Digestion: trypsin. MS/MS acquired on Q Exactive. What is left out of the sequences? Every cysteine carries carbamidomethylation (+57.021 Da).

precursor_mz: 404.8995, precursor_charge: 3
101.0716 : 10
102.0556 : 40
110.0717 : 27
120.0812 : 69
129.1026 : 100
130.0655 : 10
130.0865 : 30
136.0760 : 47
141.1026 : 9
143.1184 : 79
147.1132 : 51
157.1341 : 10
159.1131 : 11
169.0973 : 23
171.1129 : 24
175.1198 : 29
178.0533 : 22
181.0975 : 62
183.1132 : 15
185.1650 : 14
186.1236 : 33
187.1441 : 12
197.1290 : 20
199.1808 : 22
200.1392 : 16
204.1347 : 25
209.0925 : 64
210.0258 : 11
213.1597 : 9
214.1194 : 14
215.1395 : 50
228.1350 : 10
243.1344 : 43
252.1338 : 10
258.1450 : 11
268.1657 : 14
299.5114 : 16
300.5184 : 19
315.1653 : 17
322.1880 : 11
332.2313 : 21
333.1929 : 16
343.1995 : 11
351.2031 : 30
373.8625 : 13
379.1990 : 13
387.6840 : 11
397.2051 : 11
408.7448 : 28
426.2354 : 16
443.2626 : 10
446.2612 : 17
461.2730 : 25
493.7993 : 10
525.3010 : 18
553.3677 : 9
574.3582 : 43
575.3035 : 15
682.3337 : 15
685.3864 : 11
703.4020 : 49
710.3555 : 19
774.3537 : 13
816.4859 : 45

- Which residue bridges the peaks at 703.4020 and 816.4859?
  A residue mass of 113.0841, that of leucine or isoleucine (L/I), matches the observed gap of 113.0839.

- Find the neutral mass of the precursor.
  Computed: 1211.677 Da. Method: (m/z − 1.00728) × 3.

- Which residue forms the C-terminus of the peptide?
  Lysine, symbol K.

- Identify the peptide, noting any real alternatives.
  EPAVLELEGKK [99%]

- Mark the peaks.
  a_1+ (102.06) | y_1-H2O+ (129.10) | y_1-NH3+ (130.09) | y_1+ (147.11) | b_2-H2O+ (209.09) | int. PAV (268.17) | int. EGK (315.17) | y_3+ (332.23) | y_6-H2O++ (343.20) | b_4-H2O+ (379.20) | b_4+ (397.21) | y_7++ (408.74) | y_4-H2O+ (443.26) | y_4+ (461.27) | y_9++ (493.80) | y_5+ (574.36) | y_6-H2O+ (685.39) | y_6+ (703.40) | y_7+ (816.49)

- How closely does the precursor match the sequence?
  The calculated value is m/z 404.8993, and the resulting error is +0.4 ppm.